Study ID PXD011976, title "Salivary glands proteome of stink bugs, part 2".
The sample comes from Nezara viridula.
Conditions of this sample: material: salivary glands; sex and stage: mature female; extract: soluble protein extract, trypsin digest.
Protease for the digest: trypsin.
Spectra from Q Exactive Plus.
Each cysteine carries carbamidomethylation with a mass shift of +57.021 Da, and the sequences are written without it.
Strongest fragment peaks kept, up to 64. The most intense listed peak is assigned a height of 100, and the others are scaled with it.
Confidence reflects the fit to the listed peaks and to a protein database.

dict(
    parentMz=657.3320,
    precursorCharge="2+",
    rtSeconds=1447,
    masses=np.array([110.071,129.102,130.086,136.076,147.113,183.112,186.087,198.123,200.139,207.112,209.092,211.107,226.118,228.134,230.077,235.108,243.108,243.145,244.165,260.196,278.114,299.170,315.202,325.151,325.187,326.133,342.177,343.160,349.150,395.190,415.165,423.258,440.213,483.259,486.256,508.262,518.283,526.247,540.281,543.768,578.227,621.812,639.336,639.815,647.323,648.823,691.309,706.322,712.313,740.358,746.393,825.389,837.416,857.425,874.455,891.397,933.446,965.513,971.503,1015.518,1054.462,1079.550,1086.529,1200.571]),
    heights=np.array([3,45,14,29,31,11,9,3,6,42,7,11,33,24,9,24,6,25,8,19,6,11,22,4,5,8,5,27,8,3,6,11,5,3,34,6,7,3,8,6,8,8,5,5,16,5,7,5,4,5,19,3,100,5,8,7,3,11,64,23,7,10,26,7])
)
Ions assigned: {"129.102": "y1-H2O", "130.086": "y1-NH3", "147.113": "y1", "200.139": "a2", "211.107": "b2-NH3", "228.134": "b2", "260.196": "y2", "325.151": "b3-H2O", "325.187": "internal-PQV", "326.133": "b3-NH3", "343.160": "b3", "440.213": "b4", "486.256": "y8^2", "518.283": "y4", "543.768": "y9^2", "647.323": "y5", "648.823": "precursor-NH3^2", "712.313": "internal-PQVEEE", "746.393": "y6", "857.425": "y7-NH3", "874.455": "y7", "971.503": "y8", "1054.462": "b9", "1086.529": "y9", "1200.571": "y10"}
Peptide: LNDPQVEEELK (prob. 0.99)
Precursor mass error: -1.2 ppm; Bond coverage: 9 of 10; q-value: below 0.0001; Organism: Nezara viridula; Order taken from the database: none